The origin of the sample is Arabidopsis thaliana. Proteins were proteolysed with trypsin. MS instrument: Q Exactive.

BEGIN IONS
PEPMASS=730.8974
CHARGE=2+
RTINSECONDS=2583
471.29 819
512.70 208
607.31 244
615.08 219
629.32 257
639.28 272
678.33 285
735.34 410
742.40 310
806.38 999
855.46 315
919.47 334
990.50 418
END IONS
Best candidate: FAM[Oxidation]LGAAGAIAPEIL [0.75]
Measured neutral mass: 1459.780 Da
Annotation: b9 806.38 | b11 990.50 | b8 735.34 | b10 919.47 | b7 678.33